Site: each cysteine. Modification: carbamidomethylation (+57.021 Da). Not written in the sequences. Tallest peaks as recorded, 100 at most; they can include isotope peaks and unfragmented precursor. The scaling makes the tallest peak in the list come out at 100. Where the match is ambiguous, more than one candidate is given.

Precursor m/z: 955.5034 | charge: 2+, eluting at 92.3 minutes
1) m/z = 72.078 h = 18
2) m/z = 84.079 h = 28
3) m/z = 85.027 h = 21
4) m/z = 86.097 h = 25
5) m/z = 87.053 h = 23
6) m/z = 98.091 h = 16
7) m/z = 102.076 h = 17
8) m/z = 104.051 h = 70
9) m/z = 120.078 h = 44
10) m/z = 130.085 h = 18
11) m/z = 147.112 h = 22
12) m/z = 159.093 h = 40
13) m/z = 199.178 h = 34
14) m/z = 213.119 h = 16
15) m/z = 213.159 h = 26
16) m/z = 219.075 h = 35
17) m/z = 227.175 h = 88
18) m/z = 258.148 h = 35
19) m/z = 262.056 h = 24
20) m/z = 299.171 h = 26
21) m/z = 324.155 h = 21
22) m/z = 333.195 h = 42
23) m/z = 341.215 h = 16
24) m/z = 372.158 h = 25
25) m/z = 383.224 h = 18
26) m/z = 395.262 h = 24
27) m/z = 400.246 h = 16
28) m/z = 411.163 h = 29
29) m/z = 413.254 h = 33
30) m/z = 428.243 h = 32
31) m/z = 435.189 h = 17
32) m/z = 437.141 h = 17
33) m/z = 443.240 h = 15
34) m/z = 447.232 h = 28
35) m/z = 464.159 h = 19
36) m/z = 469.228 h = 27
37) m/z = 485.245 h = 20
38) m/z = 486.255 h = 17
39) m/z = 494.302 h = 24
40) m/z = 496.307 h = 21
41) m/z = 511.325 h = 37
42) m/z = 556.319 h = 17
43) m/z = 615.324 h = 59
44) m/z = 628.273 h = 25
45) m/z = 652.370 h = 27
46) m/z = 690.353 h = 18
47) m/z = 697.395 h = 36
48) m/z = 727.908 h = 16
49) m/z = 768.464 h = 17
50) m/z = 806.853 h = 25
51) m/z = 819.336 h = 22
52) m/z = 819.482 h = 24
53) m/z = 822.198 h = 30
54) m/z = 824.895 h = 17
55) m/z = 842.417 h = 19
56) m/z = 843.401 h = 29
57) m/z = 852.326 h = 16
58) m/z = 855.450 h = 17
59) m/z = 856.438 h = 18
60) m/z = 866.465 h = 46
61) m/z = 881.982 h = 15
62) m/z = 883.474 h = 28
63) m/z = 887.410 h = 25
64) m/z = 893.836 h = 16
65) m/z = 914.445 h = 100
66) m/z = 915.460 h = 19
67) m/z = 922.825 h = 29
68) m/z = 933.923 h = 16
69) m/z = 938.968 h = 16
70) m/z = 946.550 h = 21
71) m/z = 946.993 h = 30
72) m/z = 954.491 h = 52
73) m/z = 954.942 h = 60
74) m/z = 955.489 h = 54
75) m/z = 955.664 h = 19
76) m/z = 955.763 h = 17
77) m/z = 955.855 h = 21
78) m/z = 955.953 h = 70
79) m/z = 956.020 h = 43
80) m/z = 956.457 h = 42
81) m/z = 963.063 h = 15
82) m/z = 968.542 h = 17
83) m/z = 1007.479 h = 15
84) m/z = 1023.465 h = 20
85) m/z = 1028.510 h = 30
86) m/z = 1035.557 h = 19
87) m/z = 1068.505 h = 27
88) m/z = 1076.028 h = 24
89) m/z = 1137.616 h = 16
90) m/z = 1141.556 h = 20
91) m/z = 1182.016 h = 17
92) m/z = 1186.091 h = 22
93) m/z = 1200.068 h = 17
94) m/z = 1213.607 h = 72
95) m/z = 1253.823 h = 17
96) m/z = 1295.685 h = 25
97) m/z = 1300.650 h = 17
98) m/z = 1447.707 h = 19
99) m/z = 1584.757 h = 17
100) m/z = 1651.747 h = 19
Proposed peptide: ILVNAWWLANNPANWK (secure, 99%)
Modified residues: none
Formula: C92H132N24O21
Calculated mass: 1908.9999 Da
Bond coverage: 11 of 15
Observed mass: 1908.992 Da
Order taken from the database: N4-A5, P12-A13
Annotation: 914.45 y8, 227.18 b2, 1213.61 y10, 615.32 y5, 866.47 b7-NH3, 333.20 y2, 159.09 immonium W, 511.33 b5, 697.40 b6, 199.18 a2, 946.99 precursor-NH3^2, 843.40 y7, 883.47 b7, 84.08 immonium K-NH3, 447.23 y3, 299.17 int(LAN), 1295.69 b11, 86.10 immonium L/I, 494.30 b5-NH3, 147.11 y1, 485.25 int(WLAN), 842.42 y14^2, 72.08 immonium V, 130.09 y1-NH3, 1584.76 y13

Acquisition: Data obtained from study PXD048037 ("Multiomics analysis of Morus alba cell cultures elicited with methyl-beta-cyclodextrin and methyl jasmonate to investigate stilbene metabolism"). Organism(s): Morus alba. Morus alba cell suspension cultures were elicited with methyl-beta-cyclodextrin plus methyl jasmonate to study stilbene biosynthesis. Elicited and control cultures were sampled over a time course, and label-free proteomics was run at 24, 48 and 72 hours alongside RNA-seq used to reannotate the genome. Experimental condition: material: suspension culture cells; extract: total protein, phenol extraction, tryptic digest; time: 72 h. Protease: trypsin. MS2 spectra: CID, acquired on 6550 iFunnel Q-TOF LC/MS.